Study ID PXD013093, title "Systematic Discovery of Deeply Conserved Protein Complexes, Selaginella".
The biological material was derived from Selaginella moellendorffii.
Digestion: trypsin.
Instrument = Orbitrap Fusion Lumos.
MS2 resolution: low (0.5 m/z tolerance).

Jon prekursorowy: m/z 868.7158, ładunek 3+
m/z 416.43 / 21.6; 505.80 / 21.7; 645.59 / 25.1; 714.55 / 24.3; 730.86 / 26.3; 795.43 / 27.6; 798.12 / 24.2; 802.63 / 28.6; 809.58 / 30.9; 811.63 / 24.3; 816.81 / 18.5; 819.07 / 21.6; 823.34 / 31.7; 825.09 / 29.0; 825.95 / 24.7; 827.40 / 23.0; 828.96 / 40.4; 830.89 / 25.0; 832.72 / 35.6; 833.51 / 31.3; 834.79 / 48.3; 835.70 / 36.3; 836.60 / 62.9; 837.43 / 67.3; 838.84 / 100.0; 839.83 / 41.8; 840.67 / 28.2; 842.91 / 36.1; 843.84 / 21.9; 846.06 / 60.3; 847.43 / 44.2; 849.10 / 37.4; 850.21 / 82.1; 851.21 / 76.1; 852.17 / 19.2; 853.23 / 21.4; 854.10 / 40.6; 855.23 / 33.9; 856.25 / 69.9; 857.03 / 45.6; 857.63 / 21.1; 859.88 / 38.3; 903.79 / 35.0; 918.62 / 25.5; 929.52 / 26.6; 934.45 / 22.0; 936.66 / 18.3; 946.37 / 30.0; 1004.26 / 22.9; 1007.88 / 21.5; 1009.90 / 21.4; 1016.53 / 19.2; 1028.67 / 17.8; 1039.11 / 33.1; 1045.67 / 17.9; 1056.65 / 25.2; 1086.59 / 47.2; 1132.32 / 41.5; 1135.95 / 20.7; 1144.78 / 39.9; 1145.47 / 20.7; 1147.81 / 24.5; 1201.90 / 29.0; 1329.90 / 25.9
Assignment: VN(deam)GENAQSQSQGQQDEEEDGGVLGK
Reliability: 70%
Lower-ranked matches: VNGEN(deam)AQSQSQGQQDEEEDGGVLGK (prob. 10%); VNGENAQSQSQ(deam)GQQDEEEDGGVLGK (prob. 5%)
Protein: Uncharacterized protein (SELMODRAFT_167519, D8R2X3); Position in protein: 429-453; Taxon: Selaginella moellendorffii; Observed mass: 2603.126 Da
Assignments (best match): 416.43 [y4] | 645.59 [y7] | 730.86 [y14²⁺] | 838.84 [y16²⁺] | 929.52 [b9] | 946.37 [y18²⁺] | 1009.90 [y19²⁺] | 1016.53 [b10] | 1045.67 [y20²⁺] | 1144.78 [b22²⁺]